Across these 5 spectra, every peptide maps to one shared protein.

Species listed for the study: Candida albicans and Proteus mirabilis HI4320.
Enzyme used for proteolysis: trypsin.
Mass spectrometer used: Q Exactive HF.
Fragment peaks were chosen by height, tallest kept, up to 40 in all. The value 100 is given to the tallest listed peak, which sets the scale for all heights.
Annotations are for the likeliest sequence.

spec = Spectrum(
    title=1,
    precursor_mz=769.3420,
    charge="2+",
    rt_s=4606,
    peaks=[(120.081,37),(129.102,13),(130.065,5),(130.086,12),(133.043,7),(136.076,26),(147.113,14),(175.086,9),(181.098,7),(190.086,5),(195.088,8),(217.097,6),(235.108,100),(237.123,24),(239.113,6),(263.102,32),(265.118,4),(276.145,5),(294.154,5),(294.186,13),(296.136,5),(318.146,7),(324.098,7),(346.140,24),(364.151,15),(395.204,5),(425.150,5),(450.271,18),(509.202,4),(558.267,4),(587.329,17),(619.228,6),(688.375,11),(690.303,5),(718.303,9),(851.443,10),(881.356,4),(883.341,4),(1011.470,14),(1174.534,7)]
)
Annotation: y1 = 147.113; y4 = 450.271; y5 = 587.329; y6 = 688.375; y7 = 851.443; y8 = 1011.470; y9 = 1174.534; b2 = 263.102; b3 = 364.151; y1-H2O = 129.102; y1-NH3 = 130.086; b3-H2O = 346.140; b4-H2O = 509.202; a2 = 235.108; HG internal = 195.088; TY-CO internal = 237.123; TH internal = 239.113; TY internal = 265.118; HGV internal = 294.154; THG internal = 296.136; YC[+57.0215] internal = 324.098; THGV internal = 395.204; TYC[+57.0215] internal = 425.150; imm(F) = 120.081; imm(C(cam)) = 133.043; imm(Y) = 136.076
Potential peptides: {"DFTYC[+57.0215]YTHGVFK": "99%"}

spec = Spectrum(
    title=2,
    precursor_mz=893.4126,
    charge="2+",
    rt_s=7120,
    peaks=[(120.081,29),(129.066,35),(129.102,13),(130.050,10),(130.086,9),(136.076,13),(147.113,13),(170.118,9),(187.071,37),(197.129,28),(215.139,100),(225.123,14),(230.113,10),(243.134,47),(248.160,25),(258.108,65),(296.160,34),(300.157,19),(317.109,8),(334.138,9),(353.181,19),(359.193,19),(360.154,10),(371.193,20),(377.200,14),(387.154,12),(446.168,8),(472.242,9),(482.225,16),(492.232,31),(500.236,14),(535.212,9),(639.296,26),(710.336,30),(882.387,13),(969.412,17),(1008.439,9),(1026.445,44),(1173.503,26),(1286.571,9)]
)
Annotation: y1 = 147.113; y2 = 248.160; y3 = 377.200; y4 = 492.232; y5 = 639.296; y6 = 710.336; y8 = 882.387; y9 = 969.412; y10 = 1026.445; y11 = 1173.503; y12 = 1286.571; b2 = 243.134; b4 = 371.193; b5 = 500.236; y1-H2O = 129.102; y1-NH3 = 130.086; y3-H2O = 359.193; y10-H2O = 1008.439; b2-H2O = 225.123; b3-H2O = 296.160; b4-H2O = 353.181; b5-H2O = 482.225; a2 = 215.139; a5 = 472.242; AG internal = 129.066; GE internal = 187.071; AGE internal = 258.108; GEL internal = 300.157; GSGD internal = 317.109; DAF internal = 334.138; imm(F) = 120.081
Potential peptides: {"EIAGELFGSGDAFDETK": "99%"}

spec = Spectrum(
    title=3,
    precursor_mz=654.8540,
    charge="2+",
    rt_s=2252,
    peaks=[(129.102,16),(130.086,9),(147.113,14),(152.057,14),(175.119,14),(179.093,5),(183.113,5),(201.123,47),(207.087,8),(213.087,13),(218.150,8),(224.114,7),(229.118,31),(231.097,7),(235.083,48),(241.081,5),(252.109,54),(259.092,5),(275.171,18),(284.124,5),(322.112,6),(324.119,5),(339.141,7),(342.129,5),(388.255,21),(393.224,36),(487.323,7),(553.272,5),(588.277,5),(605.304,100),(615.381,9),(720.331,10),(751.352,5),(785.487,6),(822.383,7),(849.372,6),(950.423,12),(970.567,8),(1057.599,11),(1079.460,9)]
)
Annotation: y1 = 147.113; y2 = 218.150; y3 = 275.171; y4 = 388.255; y5 = 487.323; y7 = 615.381; y9 = 785.487; y12 = 970.567; y13 = 1057.599; b2 = 252.109; b3 = 339.141; b9 = 751.352; b10 = 822.383; y1-H2O = 129.102; y1-NH3 = 130.086; y2-NH3 = 201.123; b2-NH3 = 235.083; b3-NH3 = 322.112; a2 = 224.114
Potential peptides: {"NHSGGAGIGAVLGAK": "99%"}
Probable second peptide in the scan: VEETEDPDAFR, charge 2, m/z 654.29; its peaks: y1 = 175.119; b2 = 229.118; y3 = 393.224; y5 = 605.304; y6 = 720.331; y7 = 849.372; y8 = 950.423; y9 = 1079.460

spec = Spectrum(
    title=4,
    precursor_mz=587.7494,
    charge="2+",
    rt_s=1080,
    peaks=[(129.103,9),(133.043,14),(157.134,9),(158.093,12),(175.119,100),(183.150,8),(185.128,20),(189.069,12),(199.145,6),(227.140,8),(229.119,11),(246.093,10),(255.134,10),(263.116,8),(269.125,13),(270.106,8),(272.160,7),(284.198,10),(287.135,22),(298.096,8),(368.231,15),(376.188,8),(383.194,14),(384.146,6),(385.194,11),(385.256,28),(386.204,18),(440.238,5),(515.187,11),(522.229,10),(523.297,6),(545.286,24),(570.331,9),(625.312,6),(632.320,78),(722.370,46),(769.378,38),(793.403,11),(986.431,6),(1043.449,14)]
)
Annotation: y1 = 175.119; y3 = 385.256; y4 = 545.286; y5 = 632.320; y6 = 769.378; y6++ = 385.194; y8 = 986.431; y9 = 1043.449; y9++ = 522.229; b2 = 189.069; b3 = 246.093; y1-NH3 = 158.093; y3-NH3 = 368.231; y6-H2O++ = 376.188; C[+57.0215]H internal = 298.096; imm(C(cam)) = 133.043
Potential peptides: {"MGGC[+57.0215]HSC[+57.0215]PIR": "99%"}

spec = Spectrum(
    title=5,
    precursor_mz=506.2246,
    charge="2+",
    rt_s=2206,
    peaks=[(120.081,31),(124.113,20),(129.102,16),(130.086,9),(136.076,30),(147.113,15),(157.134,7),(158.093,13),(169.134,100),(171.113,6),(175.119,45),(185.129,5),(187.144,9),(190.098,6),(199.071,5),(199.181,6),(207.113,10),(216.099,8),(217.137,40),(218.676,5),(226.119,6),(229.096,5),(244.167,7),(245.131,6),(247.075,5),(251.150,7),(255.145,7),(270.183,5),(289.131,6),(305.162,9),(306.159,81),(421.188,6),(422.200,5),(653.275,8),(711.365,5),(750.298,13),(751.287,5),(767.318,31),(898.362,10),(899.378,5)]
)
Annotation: y1 = 175.119; y2 = 306.159; y3 = 421.188; y5 = 653.275; y6 = 767.318; y7 = 898.362; b2 = 245.131; y1-NH3 = 158.093; y2-NH3 = 289.131; y6-NH3 = 750.298; a2 = 217.137; NT internal = 216.099; MD internal = 247.075
Potential peptides: {"LMNTMDMR": "99%"}

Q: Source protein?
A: Aldehyde ferredoxin oxidoreductase (PMI0069, B4EU06, Proteus mirabilis).

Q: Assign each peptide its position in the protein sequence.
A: NHSGGAGIGAVLGAK (181-195), MGGCHSCPIR (304-313), DFTYCYTHGVFK (386-397), EIAGELFGSGDAFDETK (513-529), LMNTMDMR (616-623).

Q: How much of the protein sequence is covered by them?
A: That is 62 of 700 residues, so 9%.